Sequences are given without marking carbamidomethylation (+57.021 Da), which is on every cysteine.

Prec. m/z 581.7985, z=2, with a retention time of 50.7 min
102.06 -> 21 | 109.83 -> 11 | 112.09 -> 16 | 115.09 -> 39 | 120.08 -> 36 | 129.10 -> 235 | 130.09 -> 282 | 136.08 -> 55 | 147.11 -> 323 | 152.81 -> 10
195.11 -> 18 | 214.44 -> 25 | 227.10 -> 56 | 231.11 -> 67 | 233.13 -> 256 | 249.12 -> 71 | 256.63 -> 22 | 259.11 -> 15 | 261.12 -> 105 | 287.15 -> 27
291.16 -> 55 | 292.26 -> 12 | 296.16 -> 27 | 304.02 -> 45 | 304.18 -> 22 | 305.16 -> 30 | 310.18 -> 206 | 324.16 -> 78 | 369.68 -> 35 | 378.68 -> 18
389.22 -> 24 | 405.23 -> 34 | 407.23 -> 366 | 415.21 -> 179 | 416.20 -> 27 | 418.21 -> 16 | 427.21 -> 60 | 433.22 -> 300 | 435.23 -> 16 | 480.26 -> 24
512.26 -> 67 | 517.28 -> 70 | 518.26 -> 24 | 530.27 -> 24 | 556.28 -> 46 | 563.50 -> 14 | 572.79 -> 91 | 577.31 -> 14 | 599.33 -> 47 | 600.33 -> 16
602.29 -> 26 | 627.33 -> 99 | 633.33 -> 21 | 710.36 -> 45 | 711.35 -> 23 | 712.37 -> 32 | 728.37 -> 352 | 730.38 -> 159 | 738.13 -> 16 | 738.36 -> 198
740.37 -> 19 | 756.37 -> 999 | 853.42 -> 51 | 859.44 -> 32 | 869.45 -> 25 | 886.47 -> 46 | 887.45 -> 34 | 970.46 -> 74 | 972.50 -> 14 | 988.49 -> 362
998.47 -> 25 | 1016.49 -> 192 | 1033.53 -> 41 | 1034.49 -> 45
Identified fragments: 147.11 (y1), 310.18 (y2), 407.23 (y3), 633.33 (y5), 730.38 (y6), 886.47 (y7), 517.28 (y8²⁺), 433.22 (b3), 530.27 (b4), 627.33 (b5), 756.37 (b6), 378.68 (b6²⁺), 853.42 (b7), 427.21 (b7²⁺), 1016.49 (b8), 129.10 (y1-H2O), 130.09 (y1-NH3), 389.22 (y3-H2O), 518.26 (y4-H2O), 712.37 (y6-H2O), 869.45 (y7-NH3), 435.23 (y7-NH3²⁺), 259.11 (b2-H2O), 415.21 (b3-H2O), 512.26 (b4-H2O), 256.63 (b4-H2O²⁺), 305.16 (b5-H2O²⁺), 738.36 (b6-H2O), 369.68 (b6-H2O²⁺), 418.21 (b7-H2O²⁺), 998.47 (b8-H2O), 102.06 (a1), 249.12 (a2), 405.23 (a3), 599.33 (a5), 728.37 (a6), 988.49 (a8), 572.79 (precursor-H2O²⁺), 195.11 (internal PP), 227.10 (internal PE), 233.13 (internal PY-CO), 261.12 (internal PY), 304.18 (internal FR), 324.16 (internal PPE), 480.26 (internal RPPE), 112.09 (imm R-NH3), 120.08 (imm F), 136.08 (imm Y)
Top hit: EFRPPEPYK
Confidence: 0.99
Modified residues: none | Elemental formula: C55H79N13O15 | Theoretical neutral mass: 1161.5819 Da | Precursor mass error: +0.5 ppm | Bonds covered: 8 of 8 | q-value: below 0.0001 | From protein: Large ribosomal subunit protein uL6 (rplF, A0AAI8MLN1) | Neutral mass: 1161.582 Da | Stretches of unproven order: none

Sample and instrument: Origin (species): Helicobacter cinaedi CCUG 18818 = ATCC BAA-847. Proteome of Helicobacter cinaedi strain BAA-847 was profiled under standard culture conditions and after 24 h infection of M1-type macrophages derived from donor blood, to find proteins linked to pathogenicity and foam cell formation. Protease: trypsin. Mass spectrometer used: Q Exactive HF.